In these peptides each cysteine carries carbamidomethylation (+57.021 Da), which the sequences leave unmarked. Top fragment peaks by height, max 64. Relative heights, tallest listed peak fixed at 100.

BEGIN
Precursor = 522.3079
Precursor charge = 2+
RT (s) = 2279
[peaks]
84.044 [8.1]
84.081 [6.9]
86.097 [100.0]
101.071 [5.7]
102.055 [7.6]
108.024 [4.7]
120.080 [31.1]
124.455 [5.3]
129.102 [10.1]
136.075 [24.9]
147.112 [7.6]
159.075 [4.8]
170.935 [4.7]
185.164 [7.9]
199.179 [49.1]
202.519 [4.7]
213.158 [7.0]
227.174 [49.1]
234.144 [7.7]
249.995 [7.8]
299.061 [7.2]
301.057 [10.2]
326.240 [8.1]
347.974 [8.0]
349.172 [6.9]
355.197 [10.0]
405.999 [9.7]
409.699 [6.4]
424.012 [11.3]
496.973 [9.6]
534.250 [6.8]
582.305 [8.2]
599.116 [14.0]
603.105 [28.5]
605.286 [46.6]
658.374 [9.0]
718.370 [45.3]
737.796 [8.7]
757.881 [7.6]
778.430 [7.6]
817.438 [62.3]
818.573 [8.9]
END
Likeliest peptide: LLVLAGQSDK (99%)
Mods: none | Formula: C46H82N12O15 | Theoretical neutral mass: 1042.6023 Da | Error: -1.0 ppm | Share of listed intensity explained: 61% | Precursor neutral mass: 1042.601 Da | Order taken from the database: G6-Q7, S8-D9
Assigned peaks: imm. Q-NH3 = 84.04, imm. K-NH3 = 84.08, imm. L/I = 86.10, imm. Q = 101.07, y1-H2O = 129.10, y1 = 147.11, int LV-CO = 185.16, a2 = 199.18, int LV = 213.16, b2 = 227.17, b3 = 326.24, y3 = 349.17, y5 = 534.25, y6 = 605.29, y7 = 718.37, y8 = 817.44

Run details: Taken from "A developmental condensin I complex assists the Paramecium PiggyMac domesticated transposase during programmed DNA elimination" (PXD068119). Organism: Paramecium tetraurelia. Peptides were produced with trypsin as the protease. Spectrometer: timsTOF Pro 2.